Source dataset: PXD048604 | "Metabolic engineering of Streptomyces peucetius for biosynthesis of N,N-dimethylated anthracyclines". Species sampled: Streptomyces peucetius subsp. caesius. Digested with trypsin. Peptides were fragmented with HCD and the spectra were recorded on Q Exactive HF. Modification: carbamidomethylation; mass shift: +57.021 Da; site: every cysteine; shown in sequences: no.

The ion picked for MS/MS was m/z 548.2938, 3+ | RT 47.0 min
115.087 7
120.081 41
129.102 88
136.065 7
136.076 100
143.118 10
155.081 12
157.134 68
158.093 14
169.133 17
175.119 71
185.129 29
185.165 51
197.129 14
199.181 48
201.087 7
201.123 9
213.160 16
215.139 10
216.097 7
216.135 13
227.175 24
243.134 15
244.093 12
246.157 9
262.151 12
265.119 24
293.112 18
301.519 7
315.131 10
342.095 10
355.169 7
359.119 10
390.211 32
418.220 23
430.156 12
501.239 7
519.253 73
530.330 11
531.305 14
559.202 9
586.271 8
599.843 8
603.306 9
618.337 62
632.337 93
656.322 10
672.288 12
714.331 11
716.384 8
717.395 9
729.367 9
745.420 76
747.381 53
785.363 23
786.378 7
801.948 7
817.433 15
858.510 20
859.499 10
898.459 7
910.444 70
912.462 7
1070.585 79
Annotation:
158.093  y1-NH3
175.119  y1
199.181  a2
227.175  b2
262.151  y2
315.131  int. DQA
359.119  int. DDQ
390.211  y3
430.156  int. DDQA
501.239  y4-H2O
519.253  y4
586.271  b5
632.337  y5
714.331  b6
745.420  y6
785.363  b7
858.510  y7
898.459  b8
Peptide: ILEDDQALLLEQSR
Probability: 99%
Modifications: none
Error: +1.3 ppm
Matched intensity: 35%
Bond coverage: 10 of 13
Neutral mass: 1641.860 Da